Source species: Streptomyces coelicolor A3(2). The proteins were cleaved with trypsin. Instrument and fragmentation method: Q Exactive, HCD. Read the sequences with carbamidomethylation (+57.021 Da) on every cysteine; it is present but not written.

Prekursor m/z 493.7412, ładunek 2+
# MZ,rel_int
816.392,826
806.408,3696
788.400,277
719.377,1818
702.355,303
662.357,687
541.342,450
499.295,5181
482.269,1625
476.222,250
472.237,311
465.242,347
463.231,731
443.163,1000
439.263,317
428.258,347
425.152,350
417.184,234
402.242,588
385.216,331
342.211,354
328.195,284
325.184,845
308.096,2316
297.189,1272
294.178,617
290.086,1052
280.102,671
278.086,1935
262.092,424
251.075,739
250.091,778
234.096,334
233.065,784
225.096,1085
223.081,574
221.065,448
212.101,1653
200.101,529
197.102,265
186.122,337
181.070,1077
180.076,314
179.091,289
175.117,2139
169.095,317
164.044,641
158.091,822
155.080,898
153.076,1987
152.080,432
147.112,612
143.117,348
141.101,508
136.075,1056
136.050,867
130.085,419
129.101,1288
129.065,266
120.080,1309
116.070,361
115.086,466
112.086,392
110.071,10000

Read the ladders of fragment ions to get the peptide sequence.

A neutral mass of 985.468 Da follows from the precursor at m/z 493.7412 with charge 2+.

y ions: C-terminus first, starting mass water plus a proton (19.018):
y1 175.117: +156.099 = R
y ion 402.242: +227.125 = maybe A + R, or L/I + N, or Q + V; order not shown
y ion 499.295: +97.053 = P
y ion 662.357: +163.062 = Y
y ion 719.377: +57.020 = G
y ion 806.408: +87.031 = S
Between the last y ion and the whole peptide (MH+): 180.07 = H with the terminal +43.01

Partial sequence: [+43.0058]-HSGYP{227.125}R.

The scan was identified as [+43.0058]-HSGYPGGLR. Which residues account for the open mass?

GGL accounts for the 227.125 gap (calc. 227.127).
Total: 985.473 Da calculated, 985.468 Da from the precursor.

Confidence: fairly confident
Peak annotations:
110.071  imm H
112.086  imm R-NH3
136.075  imm Y
153.076  a1
155.080  int(PG)
158.091  y1-NH3
175.117  y1
181.070  b1
212.101  int(PGG)
250.091  b2-H2O
325.184  int(PGGL)
328.195  y3-NH3
385.216  y4-NH3
402.242  y4
482.269  y5-NH3
499.295  y5
662.357  y6
702.355  y7-NH3
719.377  y7
788.400  y8-H2O
806.408  y8